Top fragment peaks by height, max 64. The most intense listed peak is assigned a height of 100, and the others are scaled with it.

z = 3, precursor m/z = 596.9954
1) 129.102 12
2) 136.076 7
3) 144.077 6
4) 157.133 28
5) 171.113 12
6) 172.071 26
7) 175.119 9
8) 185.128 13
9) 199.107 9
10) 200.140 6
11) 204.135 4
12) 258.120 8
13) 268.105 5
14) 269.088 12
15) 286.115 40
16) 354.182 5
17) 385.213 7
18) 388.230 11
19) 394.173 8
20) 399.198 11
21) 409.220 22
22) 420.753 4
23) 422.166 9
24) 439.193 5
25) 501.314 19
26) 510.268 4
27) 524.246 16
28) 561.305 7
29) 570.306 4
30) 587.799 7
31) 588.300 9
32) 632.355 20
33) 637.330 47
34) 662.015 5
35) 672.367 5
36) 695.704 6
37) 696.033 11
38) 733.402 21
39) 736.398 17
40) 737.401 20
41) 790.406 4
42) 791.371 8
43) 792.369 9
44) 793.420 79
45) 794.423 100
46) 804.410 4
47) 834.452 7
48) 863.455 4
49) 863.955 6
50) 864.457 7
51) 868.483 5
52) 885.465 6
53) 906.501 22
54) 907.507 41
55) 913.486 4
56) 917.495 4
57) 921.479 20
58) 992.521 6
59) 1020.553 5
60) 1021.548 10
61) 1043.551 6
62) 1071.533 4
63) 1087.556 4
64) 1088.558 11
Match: TPPKFTPVSTTMLVNR
Est. probability: 99%
Other candidates: nothing close
Modifications: none
Chemical formula: C80H133N21O23S
Calculated monoisotopic mass: 1787.9604 Da
Mass error: +2.2 ppm
Explained intensity: 20%
Backbone bonds with an ion: 10 of 15
Species: Akkermansia muciniphila
Residues whose order the peaks leave open: T1-P2, P3-T6, V14-N15
Labelled peaks: 171.113 a2, 175.119 y1, 199.107 b2, 385.213 b7²⁺, 388.230 y3, 409.220 y7-NH3²⁺, 501.314 y4, 570.306 b11-H2O²⁺, 632.355 y5, 672.367 b6, 733.402 y6, 834.452 y7, 868.483 b8, 921.479 y8, 1020.553 y9
Apparently also in the isolation window: NGNLGVLDYAR, 2+, precursor 596.31. Ions: 172.071 b2, 286.115 b3, 399.198 b4, 524.246 y4, 637.330 y5, 736.398 y6, 793.420 y7, 906.501 y8

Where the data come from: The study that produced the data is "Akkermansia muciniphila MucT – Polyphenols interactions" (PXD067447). Species sampled: Akkermansia muciniphila ATCC BAA-835. For digestion, trypsin was used. Fragmentation: HCD; instrument: Orbitrap Exploris 480.